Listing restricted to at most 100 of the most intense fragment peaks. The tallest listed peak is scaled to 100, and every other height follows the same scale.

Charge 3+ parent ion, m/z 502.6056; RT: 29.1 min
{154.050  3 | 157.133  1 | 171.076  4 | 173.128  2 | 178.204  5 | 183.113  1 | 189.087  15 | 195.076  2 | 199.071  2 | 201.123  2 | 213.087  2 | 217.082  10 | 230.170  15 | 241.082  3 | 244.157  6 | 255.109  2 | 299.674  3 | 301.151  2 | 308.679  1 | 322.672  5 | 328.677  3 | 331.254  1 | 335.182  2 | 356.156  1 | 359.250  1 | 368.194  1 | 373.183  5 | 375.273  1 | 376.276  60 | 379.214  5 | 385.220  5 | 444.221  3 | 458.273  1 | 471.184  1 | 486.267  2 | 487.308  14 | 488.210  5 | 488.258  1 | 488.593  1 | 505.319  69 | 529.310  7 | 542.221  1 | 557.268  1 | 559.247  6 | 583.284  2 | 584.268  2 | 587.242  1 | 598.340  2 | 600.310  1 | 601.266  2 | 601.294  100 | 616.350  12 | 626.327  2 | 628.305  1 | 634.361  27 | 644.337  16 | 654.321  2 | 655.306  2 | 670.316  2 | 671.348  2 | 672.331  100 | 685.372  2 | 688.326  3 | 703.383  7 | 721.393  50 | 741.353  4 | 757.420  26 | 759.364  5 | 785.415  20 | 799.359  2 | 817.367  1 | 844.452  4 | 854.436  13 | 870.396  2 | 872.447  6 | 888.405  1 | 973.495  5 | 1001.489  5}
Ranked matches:
#1 IDRTDAISEEK[TMT6plex] (99%)
Theoretical neutral mass: 1504.7936 Da | Mass error: +0.9 ppm | Bond coverage: 8 of 10 | Protein match: Small COPII coat GTPase SAR1A (Sar1a, P36536) | Measured neutral mass: 1504.795 Da | Residues whose order the peaks leave open: I1-R3
Fragment matches: 601.294 b5 | 672.331 b6 | 505.319 y2 | 376.276 y1 | 721.393 y4 | 634.361 y3 | 757.420 a7 | 785.415 b7 | 644.337 a6 | 189.087 internal-TD-CO | 230.170 tag ion | 487.308 y2-H2O | 854.436 b8-H2O | 616.350 y3-H2O | 217.082 internal-TD | 703.383 y4-H2O | 244.157 y2-H2O^2+ | 872.447 b8 | 973.495 a9 | 373.183 internal-DRT | 488.210 internal-DRTD | 1001.489 b9 | 385.220 b3 | 844.452 a8 | 444.221 internal-RTDA | 584.268 b5-NH3 | 199.071 internal-TD-H2O | 583.284 b5-H2O | 201.123 a2 | 486.267 b4 | 654.321 b6-H2O | 655.306 b6-NH3 | 301.151 b5^2+ | 308.679 y3-H2O^2+ | 368.194 b3-NH3 | 458.273 a4 | 359.250 y1-NH3

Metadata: Sample source (organism): Mus musculus. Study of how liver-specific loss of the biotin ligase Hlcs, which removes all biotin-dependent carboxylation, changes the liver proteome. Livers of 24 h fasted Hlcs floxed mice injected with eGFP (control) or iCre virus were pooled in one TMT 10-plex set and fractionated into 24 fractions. The sample: run type: fraction series; material: liver; genotype: Hlcs floxed; time: 24 h fasted; tmt mix: eGFP-injected control and iCre-injected Hlcs liver knockout; fraction: 17. Digestion of the proteins employed trypsin. The peptide ions were fragmented by HCD; the mass spectrometer was Orbitrap Fusion Lumos.